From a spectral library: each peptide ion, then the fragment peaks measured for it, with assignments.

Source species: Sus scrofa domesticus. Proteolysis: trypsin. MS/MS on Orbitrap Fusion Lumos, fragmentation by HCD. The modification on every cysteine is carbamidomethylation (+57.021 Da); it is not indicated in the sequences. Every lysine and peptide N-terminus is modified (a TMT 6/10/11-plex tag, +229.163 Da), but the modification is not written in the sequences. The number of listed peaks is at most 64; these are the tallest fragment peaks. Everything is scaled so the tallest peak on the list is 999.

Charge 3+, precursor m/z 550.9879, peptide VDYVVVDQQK
110.071 201
120.081 108
133.061 44
136.076 143 immonium Y
158.092 64
175.119 385
176.160 52
185.165 68
188.160 88
230.170 999 whole tag
230.176 85
243.134 48
244.093 73 internal-DQ
248.181 136
272.172 71
273.212 51
288.203 481
290.146 218
301.244 59 a1
307.695 47
317.202 62
329.239 99 b1
343.255 49
359.213 55
376.276 847 y1
386.260 56
388.240 50
393.234 45
423.288 51
436.785 43
437.286 98
444.266 683 b2
446.245 69
464.271 66
476.210 60
486.326 43 y2-18
487.308 218 y2-17
491.303 41
501.807 90
504.335 294 y2
519.337 69
523.308 57
559.329 208
571.297 50
579.334 151 a3
607.329 910 b3
615.367 212 y3-17
632.393 143 y3
638.372 57
648.330 56
678.402 216 a4
706.397 905 b4
726.366 79
747.420 204 y4
761.414 55
777.471 61 a5
805.465 373 b5
846.487 66 y5
872.471 44
884.457 59
898.474 42
907.533 42
943.510 92
944.507 121
ID confidence: 0.99